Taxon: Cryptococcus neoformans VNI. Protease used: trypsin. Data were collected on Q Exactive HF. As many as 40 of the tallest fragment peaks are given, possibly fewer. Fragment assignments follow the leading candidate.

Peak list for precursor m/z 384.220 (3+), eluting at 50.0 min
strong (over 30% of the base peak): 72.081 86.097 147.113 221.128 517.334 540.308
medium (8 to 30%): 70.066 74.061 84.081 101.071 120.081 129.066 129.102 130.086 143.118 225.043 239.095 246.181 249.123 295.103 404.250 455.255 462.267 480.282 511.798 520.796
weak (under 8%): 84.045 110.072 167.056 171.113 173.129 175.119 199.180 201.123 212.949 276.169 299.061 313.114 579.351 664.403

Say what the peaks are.
147.113 y1+, 74.061 y1++, 246.181 y2+, 480.282 y4+, 579.351 y5+, 455.255 y8++, 511.798 y9++, 540.308 y10++, 129.066 b2+, 129.102 y1-H2O+, 130.086 y1-NH3+, 462.267 y4-H2O+, 101.071 a2+, 143.118 internal GL-CO, 171.113 internal GL, 173.129 internal LS-CO, 201.123 internal LS, 72.081 V immonium, 84.081 K-NH3 immonium, 86.097 L/I immonium, 120.081 F immonium

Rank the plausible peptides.
AGLSDKVSFVK
ID confidence: 0.99
Close rivals: none

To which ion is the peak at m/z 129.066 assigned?
The ion b2+ gives the peak at m/z 129.066; it corresponds to the first 2 residues (AG), charge 1+.

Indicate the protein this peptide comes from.
Sterol 24-C-methyltransferase (CNAG_03819, J9VNP9), residues 136 to 146.

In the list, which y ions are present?
y1, y2, y4, y5, y8, y9 and y10.